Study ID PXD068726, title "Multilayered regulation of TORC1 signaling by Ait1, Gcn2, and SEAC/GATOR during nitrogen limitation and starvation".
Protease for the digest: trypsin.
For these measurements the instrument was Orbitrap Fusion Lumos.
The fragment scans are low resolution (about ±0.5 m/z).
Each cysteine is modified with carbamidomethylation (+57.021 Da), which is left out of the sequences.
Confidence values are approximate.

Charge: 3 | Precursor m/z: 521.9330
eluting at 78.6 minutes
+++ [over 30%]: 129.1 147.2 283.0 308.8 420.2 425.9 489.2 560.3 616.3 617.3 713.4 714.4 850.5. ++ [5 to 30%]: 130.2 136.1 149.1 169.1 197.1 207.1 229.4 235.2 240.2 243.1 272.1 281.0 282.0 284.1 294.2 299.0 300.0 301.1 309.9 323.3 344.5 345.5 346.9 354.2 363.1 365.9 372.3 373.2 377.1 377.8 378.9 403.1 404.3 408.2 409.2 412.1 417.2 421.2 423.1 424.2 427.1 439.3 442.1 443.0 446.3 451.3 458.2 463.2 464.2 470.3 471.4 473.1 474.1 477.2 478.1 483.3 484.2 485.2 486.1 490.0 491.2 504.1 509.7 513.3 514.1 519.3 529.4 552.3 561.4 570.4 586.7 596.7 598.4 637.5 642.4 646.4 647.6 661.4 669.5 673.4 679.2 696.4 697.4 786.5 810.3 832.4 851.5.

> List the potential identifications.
{"RQSILDHPVGS(ph)FK": "99%"}

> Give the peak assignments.
y1 +K: 147.2
y2 +F: 294.2
y5 +VGS(ph): 617.3
b3 +RQS: 372.3
b5 +IL: 598.4
b6 +D: 713.4
b7 +H: 850.5
b7^2+: 425.9
b10^2+ +PVG: 552.3
y5-H3PO4: 519.3
y6-H3PO4^2+: 308.8
b3-H2O: 354.2
a1 or y1-H2O: 129.1
parent-H3PO4^3+: 489.2

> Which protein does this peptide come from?
Vacuolar amino acid transporter 1 (AVT1, P47082), residues 48 to 60.

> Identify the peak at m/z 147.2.
The annotation at m/z 147.2 is y1, which stands for the last residue (K), charge 1+.

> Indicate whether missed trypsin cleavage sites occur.
Yes; the enzyme missed 1, after R1.

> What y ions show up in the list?
y1, y2 and y5.